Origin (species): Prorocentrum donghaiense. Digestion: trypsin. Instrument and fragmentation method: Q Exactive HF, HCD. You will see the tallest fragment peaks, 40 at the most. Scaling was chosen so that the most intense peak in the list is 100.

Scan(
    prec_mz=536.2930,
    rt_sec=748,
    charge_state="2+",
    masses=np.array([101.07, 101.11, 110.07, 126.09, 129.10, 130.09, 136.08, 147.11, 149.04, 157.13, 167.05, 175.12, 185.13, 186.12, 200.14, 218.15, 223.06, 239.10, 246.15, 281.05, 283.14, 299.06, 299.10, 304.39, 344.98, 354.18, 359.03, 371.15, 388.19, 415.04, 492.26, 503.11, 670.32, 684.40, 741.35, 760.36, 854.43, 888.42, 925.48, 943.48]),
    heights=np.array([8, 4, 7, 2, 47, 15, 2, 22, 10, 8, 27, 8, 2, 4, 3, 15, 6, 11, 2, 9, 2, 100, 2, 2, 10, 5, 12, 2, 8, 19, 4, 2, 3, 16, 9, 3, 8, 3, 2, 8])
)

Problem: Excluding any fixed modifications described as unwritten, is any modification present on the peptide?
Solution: Modifications to report: none.

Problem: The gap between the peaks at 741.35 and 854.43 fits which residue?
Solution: They sit 113.08 apart, and that matches leucine or isoleucine (L/I) (residue mass 113.08).

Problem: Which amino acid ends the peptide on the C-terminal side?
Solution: K = lysine.

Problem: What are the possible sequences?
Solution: {"KGSDPNAALAK": "high"}

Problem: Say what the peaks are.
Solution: 129.10 is y1-18 | 147.11 is y1 | 684.40 is y7 | 218.15 is y2 | 130.09 is y1-17 | 741.35 is b8 | 943.48 is y10 | 388.19 is b4 | 854.43 is b9 | 354.18 is int(PNAA) | 186.12 is b2 | 101.11 is a1 | 670.32 is b7 | 200.14 is y2-18 | 283.14 is int(PNA) | 925.48 is b10 | 371.15 is b4-17

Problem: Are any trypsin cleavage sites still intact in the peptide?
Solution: Total missed: 1 (after K1).

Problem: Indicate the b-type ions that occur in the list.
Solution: b2, b4, b7, b8, b9 and b10.

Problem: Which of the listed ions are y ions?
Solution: y1, y2, y7 and y10.

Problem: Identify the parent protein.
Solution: Uncharacterized protein (PCOR1329_LOCUS26829, A0ABN9X879, Prorocentrum cordatum), residues 34 to 44.